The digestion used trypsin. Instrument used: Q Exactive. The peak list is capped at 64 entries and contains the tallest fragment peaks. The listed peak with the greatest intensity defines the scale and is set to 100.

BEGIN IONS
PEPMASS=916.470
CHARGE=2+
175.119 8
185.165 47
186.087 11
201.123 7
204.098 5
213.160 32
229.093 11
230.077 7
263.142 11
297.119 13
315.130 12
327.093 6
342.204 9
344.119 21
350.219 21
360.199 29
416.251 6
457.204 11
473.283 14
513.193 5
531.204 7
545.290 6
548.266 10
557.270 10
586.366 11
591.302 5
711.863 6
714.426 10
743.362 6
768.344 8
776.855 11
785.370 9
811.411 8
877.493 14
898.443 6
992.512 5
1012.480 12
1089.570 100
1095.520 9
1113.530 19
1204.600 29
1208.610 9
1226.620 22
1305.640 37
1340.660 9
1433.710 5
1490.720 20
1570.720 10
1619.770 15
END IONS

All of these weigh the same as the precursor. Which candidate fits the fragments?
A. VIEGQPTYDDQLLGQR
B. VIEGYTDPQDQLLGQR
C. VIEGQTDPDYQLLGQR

Choice C (VIEGQTDPDYQLLGQR).

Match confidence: very likely
Ion assignments:
mz,ion
175.119,y(1)
185.165,a(2)
186.087,int(GQ)
213.160,b(2)
297.119,int(EGQ-H2O)
315.130,int(EGQ)
342.204,b(3)
360.199,y(3)
473.283,y(4)
545.290,y(9)++
586.366,y(5)
714.426,y(6)
743.362,b(7)
877.493,y(7)
992.512,y(8)
1089.570,y(9)
1204.600,y(10)
1305.640,y(11)
1433.710,y(12)
1490.720,y(13)
1619.770,y(14)